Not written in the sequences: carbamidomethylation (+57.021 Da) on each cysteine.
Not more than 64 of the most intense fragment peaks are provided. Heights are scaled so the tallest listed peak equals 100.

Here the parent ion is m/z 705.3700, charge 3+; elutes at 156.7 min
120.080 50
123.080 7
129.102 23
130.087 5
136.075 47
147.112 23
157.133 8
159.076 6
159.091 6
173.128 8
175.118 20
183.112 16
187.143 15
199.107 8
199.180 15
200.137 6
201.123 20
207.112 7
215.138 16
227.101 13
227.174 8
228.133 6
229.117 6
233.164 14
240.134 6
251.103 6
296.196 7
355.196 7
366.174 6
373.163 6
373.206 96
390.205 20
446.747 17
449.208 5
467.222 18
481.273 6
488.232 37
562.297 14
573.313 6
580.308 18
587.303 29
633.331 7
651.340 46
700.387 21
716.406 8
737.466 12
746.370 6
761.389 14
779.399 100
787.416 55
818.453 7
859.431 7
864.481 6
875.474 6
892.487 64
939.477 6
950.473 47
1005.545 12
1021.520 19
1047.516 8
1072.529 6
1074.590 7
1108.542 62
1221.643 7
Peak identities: 129.102 is y1-H2O, 130.087 is y1-NH3, 136.075 is Y immonium, 147.112 is y1, 159.076 is internal SA, 187.143 is internal TL-CO, 199.107 is internal PE-CO, 199.180 is internal LI-CO, 201.123 is a2, 215.138 is internal TL, 227.101 is internal PE, 227.174 is internal LI, 229.117 is b2, 251.103 is internal YS, 355.196 is y3-H2O, 366.174 is b3, 373.206 is y3, 390.205 is b7²⁺, 446.747 is b8²⁺, 449.208 is b4-H2O, 467.222 is b4, 488.232 is y4, 562.297 is b5-H2O, 573.313 is b11-H2O²⁺, 580.308 is b5, 587.303 is y5, 633.331 is b6-H2O, 651.340 is b6, 700.387 is y6, 761.389 is b7-H2O, 779.399 is b7, 787.416 is y7, 875.474 is b8-NH3, 892.487 is b8, 950.473 is y8, 1021.520 is y9, 1074.590 is b10-H2O, 1108.542 is y10, 1221.643 is y11
Leading candidate: DIHTLAQLISAYSLVDPEK with an M+1 precursor
Confidence: 0.90
Alternatives: none in contention
Formula: C95H153N23O31
Backbone bonds with an ion: 16 of 18
Source protein: Signal recognition particle subunit SRP72 (SRP72, O76094)
Location: 480-498
Neutral mass: 2113.088 Da (M+1 peak)

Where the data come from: The sample was obtained from Homo sapiens. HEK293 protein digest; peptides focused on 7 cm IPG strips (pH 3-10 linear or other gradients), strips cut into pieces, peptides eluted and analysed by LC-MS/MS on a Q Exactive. Experimental condition: run type: fraction series; strain: HEK293; material: cells; dose: 1 mg peptide; fraction: 02. Proteins were digested with trypsin. Precursors were fragmented using HCD.